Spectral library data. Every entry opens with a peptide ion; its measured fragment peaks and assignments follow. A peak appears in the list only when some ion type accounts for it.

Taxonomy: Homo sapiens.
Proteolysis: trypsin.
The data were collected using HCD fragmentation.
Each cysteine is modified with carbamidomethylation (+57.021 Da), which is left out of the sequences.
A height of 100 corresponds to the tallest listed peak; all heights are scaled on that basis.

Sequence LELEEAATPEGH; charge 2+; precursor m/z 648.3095
102.056 8 Imm-E
110.072 31 Imm-H
156.077 7 y1
213.098 16 y2
215.139 58 a2
225.124 8 b2-H2O
243.134 100 b2
356.218 13 b3
439.194 82 y4
540.240 23 y5
593.266 12 y6-H2O
611.279 19 y6
682.311 20 y7
793.349 11 y8-H2O
811.364 26 y8
922.395 7 y9-H2O
940.395 19 y9
1053.487 19 y10
Confidence: 0.99

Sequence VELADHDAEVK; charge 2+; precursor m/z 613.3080
102.055 6 Imm-E
110.072 9 Imm-H
129.103 28 y1-H2O
130.087 17 y1-NH3
147.113 41 y1
157.133 3 int. LA-CO
185.128 5 int. LA
187.071 3 int. AD
201.124 62 a2
215.139 6 int. EL-CO
228.171 4 y2-H2O
229.118 100 b2
243.133 4 int. EL
246.181 42 y2
253.092 4 int. DH
300.154 8 int. LAD
314.169 4 int. ELA
342.203 19 b3
349.673 5 y6 2+
407.190 9 y7 2+
439.157 5 int. ADHD
442.711 14 y8 2+
446.262 13 y4
453.171 7 int. HDAE
490.242 5 y9-H2O 2+
499.251 59 y9 2+
554.769 20 y10-H2O 2+
561.289 11 y5
563.773 25 y10 2+
604.297 4 prec-H2O 2+
637.327 3 a6
665.322 5 b6
698.348 28 y6
780.354 10 b7
813.370 32 y7
851.389 22 b8
884.412 53 y8
952.433 3 a9
962.417 4 b9-H2O
979.478 4 y9-H2O
980.433 38 b9
997.496 55 y9
1079.511 11 b10
1108.525 3 y10-H2O
1126.541 12 y10
Confidence: 0.99

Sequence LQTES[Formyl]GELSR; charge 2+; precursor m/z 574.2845
175.119 7 y1
214.157 4 a2
225.124 18 b2-NH3
242.151 40 b2
262.151 5 y2
375.234 5 y3
508.738 16 y9-H2O 2+
509.234 6 y9-NH3 2+
561.297 26 y5
676.327 50 y6
787.359 5 y7-H2O
805.373 22 y7
888.411 5 y8-H2O
906.418 100 y8
1017.451 9 y9-NH3
1034.484 5 y9
Confidence: 0.90